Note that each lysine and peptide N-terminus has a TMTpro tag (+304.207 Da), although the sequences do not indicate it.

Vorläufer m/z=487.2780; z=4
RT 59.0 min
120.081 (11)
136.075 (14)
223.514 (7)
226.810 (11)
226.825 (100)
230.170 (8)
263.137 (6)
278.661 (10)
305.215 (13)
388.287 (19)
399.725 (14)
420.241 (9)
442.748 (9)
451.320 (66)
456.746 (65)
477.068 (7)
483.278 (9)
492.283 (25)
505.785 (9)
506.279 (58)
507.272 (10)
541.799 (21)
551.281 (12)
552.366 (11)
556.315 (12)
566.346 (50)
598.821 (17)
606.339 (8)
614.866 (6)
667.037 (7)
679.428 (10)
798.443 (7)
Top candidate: NHLENVANALDK, firm, 99%
Modified residues: only the fixed ones
Elemental formula: C72[13C]14H142N20[15N]4O26
Theoretical neutral mass: 1945.0878 Da
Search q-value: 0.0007
Residues whose order the peaks leave open: N1-H2, L3-E4
Annotated peaks: y1 451.320, y2 566.346, y3 679.428, b2 556.315, b2^2+ 278.661, b4 798.443, b4^2+ 399.725, b5^2+ 456.746, b6^2+ 506.279, b7^2+ 541.799, b8^2+ 598.821, whole tag 305.215

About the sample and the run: Protein cleavage by trypsin. The experiment used Orbitrap Fusion Lumos as its mass spectrometer.